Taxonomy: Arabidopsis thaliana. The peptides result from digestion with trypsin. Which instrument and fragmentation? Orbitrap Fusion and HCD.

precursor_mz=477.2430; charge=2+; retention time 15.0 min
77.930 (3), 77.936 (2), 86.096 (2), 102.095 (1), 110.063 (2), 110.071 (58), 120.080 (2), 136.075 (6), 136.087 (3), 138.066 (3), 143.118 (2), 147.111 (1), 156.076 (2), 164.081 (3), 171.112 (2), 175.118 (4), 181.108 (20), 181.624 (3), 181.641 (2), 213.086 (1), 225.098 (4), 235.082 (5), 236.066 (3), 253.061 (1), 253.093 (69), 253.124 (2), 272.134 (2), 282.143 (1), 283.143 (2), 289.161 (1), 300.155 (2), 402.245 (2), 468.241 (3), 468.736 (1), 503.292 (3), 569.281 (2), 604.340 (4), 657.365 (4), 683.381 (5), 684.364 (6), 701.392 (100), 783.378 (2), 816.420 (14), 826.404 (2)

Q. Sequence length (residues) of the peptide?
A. 8 residues in total.

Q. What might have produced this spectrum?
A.
* HDPTTLNR | very strong, 99%

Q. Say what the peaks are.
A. 86.096 (imm(L/I)); 110.071 (imm(H)); 175.118 (y1+); 213.086 (internal DP); 225.098 (a2+); 235.082 (b2-H2O+); 253.093 (b2+); 272.134 (y2-NH3+); 282.143 (internal PTT-H2O); 289.161 (y2+); 300.155 (internal PTT); 402.245 (y3+); 468.241 (p-H2O++); 503.292 (y4+); 604.340 (y5+); 683.381 (y6-H2O+); 684.364 (y6-NH3+); 701.392 (y6+); 816.420 (y7+)

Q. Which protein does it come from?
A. Peptide methionine sulfoxide reductase A1 (MSRA1, Q9FKF7), residues 111 to 118 (other genes whose proteins hold it: 9).

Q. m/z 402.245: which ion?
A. Peak m/z 402.245 -> y3+: the last 3 residues (LNR), charge 1+.

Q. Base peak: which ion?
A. m/z 701.392 is labelled y6+, which refers to the last 6 residues (PTTLNR), charge 1+.